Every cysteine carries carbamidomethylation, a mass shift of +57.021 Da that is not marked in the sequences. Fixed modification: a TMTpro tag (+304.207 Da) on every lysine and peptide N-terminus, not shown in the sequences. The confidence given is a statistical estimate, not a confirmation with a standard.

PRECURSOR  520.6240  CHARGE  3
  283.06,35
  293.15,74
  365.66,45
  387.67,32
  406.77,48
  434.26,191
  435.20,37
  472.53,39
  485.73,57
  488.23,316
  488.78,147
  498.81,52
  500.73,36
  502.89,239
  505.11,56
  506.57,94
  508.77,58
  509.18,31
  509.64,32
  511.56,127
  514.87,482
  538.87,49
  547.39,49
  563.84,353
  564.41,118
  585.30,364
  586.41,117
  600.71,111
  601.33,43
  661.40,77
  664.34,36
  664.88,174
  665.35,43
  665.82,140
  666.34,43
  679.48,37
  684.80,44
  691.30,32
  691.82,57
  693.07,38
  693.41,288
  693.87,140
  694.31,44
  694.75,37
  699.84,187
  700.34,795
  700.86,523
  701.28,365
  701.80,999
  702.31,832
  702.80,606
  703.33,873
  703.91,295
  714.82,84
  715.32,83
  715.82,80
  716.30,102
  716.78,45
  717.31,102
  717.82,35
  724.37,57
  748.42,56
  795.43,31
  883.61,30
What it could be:
* ELNSARPQQGR (confidence 0.99)
Modified residues: only the fixed ones | Molecular formula: C58[13C]7H111N21[15N]2O21 | Precursor error: +0.1 ppm | Bond coverage: 9 of 10 | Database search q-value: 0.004 | Species: Streptomyces formicae | Order not shown by the fragments: A5-R6
Assigned peaks:
| m/z | ion |
|---|---|
| 488.23 | y4 |
| 585.30 | y5 |
| 293.15 | y5^2 |
| 406.77 | y7^2 |
| 563.84 | y10^2 |
| 434.26 | b1 |
| 547.39 | b2 |
| 661.40 | b3 |
| 748.42 | b4 |
| 488.78 | b6^2 |
| 600.71 | b8^2 |
| 664.88 | b9^2 |
| 693.41 | b10^2 |
| 514.87 | precursor-18^3 |
| 435.20 | b1 isotope |
| 586.41 | y5 isotope |

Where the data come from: Species of origin: Streptomyces formicae. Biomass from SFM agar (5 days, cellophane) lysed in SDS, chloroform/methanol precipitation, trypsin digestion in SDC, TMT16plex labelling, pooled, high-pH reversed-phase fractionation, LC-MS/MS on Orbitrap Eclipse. Sample conditions: material: whole-cell biomass; medium: SFM agar; time: 5 days growth. Proteins were subjected to digestion with trypsin. The instrument was Orbitrap Eclipse, and the fragmentation method was CID. Low-resolution MS/MS; allow 0.5 m/z on fragment masses.